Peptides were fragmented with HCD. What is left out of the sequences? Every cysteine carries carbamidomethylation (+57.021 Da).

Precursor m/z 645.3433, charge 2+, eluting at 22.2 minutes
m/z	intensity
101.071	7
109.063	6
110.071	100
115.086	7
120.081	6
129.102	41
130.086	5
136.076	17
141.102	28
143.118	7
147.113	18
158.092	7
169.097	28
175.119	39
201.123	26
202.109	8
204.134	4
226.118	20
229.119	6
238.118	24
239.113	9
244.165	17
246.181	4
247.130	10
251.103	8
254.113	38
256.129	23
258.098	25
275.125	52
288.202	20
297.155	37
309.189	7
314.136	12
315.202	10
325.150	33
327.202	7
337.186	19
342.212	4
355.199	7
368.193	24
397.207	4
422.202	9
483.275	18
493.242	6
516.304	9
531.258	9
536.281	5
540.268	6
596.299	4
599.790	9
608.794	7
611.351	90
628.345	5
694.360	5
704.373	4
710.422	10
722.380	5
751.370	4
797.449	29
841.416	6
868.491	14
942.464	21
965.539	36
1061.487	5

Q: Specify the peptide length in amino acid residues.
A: Its length is 14 residues.

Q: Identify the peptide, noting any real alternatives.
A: [Gln->pyro-Glu]-QAAAPASVPAQAPK (0.99)

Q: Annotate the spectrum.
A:
101.071,immonium Q
129.102,y1-H2O
130.086,y1-NH3
147.113,y1
226.118,a3
238.118,int. PAS-H2O
244.165,y2
254.113,b3
256.129,int. PAS
297.155,a4
315.202,y3
325.150,b4
355.199,int. PASV
368.193,int. PAQA
422.202,b5
483.275,y10++
493.242,b6
611.351,y6
710.422,y7
797.449,y8
868.491,y9
965.539,y10

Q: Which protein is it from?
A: Large ribosomal subunit protein eL29 (RPL29, P47914), residues 136 to 149.

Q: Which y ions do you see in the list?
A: y1, y2, y3, y6, y7, y8, y9 and y10.